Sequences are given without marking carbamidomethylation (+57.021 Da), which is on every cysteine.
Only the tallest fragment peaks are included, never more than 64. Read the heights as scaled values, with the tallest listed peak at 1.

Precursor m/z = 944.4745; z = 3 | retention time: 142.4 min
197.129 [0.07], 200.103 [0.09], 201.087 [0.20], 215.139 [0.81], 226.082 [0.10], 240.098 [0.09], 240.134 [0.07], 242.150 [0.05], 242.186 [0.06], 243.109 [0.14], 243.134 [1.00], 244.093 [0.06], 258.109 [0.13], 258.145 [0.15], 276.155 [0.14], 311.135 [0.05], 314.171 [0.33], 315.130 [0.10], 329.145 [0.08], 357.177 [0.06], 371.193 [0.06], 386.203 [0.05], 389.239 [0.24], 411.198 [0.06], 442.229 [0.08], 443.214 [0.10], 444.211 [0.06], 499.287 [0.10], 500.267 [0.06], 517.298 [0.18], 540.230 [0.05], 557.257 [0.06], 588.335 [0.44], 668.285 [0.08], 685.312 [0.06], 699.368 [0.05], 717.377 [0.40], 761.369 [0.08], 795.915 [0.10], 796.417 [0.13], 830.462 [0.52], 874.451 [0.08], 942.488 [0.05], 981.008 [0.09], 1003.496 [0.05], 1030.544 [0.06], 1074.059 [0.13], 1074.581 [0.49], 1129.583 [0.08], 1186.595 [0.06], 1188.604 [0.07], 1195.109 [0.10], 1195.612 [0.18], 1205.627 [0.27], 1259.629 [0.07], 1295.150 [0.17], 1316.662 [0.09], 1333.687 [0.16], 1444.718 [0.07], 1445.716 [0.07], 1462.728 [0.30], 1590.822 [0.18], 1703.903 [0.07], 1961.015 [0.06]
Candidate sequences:
1. LEAENQSVEQLKEQMMLLEAQLEK (confidence 99%)
Explained intensity: 95%; Bonds covered: 19 of 23; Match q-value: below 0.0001; Residues the ladder does not order: L1-E2, E9-Q10, M16-L17, E23-K24
Assignments:
197.129 [0.07] [n/a], 200.103 [0.09] [int AQ], 201.087 [0.20] [int EA], 215.139 [0.81] [a2], 226.082 [0.10] [int EN-H2O], 240.098 [0.09] [int EQ-H2O], 240.134 [0.07] [n/a], 242.150 [0.05] [int QL], 242.186 [0.06] [int LK], 243.109 [0.14] [int NQ], 243.134 [1.00] [b2], 244.093 [0.06] [int EN], 258.109 [0.13] [int EQ], 258.145 [0.15] [y2-H2O], 276.155 [0.14] [y2], 311.135 [0.05] [int EAQ-H2O], 314.171 [0.33] [b3], 315.130 [0.10] [int AEN], 329.145 [0.08] [int EAQ], 357.177 [0.06] [int VEQ], 371.193 [0.06] [int EQL], 386.203 [0.05] [int KEQ], 389.239 [0.24] [y3], 411.198 [0.06] [n/a], 442.229 [0.08] [int LEAQ], 443.214 [0.10] [b4], 444.211 [0.06] [int QSVE], 499.287 [0.10] [y4-H2O], 500.267 [0.06] [y4-NH3], 517.298 [0.18] [y4], 540.230 [0.05] [b5-NH3], 557.257 [0.06] [b5], 588.335 [0.44] [y5], 668.285 [0.08] [b6-NH3], 685.312 [0.06] [b6], 699.368 [0.05] [y6-H2O], 717.377 [0.40] [y6], 761.369 [0.08] [n/a], 795.915 [0.10] [y13++], 796.417 [0.13] [y13++ iso1], 830.462 [0.52] [y7], 874.451 [0.08] [n/a], 942.488 [0.05] [n/a], 981.008 [0.09] [y16++], 1003.496 [0.05] [n/a], 1030.544 [0.06] [y17++], 1074.059 [0.13] [y18++], 1074.581 [0.49] [y9], 1129.583 [0.08] [y19-NH3++], 1186.595 [0.06] [y20-NH3++], 1188.604 [0.07] [y10-NH3], 1195.109 [0.10] [y20++], 1195.612 [0.18] [y20++ iso1], 1205.627 [0.27] [y10], 1259.629 [0.07] [y21++], 1295.150 [0.17] [y22++], 1316.662 [0.09] [y11-NH3], 1333.687 [0.16] [y11], 1444.718 [0.07] [y12-H2O], 1445.716 [0.07] [y12-H2O iso1], 1462.728 [0.30] [y12], 1590.822 [0.18] [y13], 1703.903 [0.07] [y14], 1961.015 [0.06] [y16]

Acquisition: The biological source of the sample is Dicentrarchus labrax. The sample: material: liver; time: 85 days of feeding. Cleaved with trypsin. The instrument was Q Exactive.